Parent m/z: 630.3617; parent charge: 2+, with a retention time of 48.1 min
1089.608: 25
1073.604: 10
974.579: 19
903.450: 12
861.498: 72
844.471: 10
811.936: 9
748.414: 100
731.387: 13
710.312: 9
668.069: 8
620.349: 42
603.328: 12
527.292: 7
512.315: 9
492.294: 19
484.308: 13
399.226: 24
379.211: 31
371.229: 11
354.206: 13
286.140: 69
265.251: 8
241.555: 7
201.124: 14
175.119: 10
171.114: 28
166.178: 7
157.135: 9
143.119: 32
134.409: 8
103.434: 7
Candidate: GLDLLQQLGFR (very high, 99%)
PTMs: none
Elemental formula: C57H94N16O16
Calculated mass: 1258.7034 Da
Explained intensity: 79%
Cleavages seen: 8 of 10
Source protein: DNA primase (dnaG, A0A1M6A5H1)
Measured neutral mass: 1258.709 Da
Residues whose order the peaks leave open: G1-L2, G9-F10
Peak assignments: 175.119: y1, 379.211: y3, 492.294: y4, 620.349: y5, 748.414: y6, 861.498: y7, 974.579: y8, 1089.608: y9, 171.114: b2, 286.140: b3, 399.226: b4, 512.315: b5, 603.328: y5-NH3, 731.387: y6-NH3, 844.471: y7-NH3, 143.119: a2, 371.229: a4

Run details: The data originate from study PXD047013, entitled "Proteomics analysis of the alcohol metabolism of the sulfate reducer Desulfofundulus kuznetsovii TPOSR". The material is from Desulfofundulus sp. TPOSR. Sample conditions: strain: TPOSR (DSM 110707); genome: GCF_011393055.1; material: cells; treatment: lactate (20 mM) as electron donor; time: mid-exponential phase. Digestion enzyme: trypsin. The instrument was Orbitrap Exploris 480, and the fragmentation method was HCD.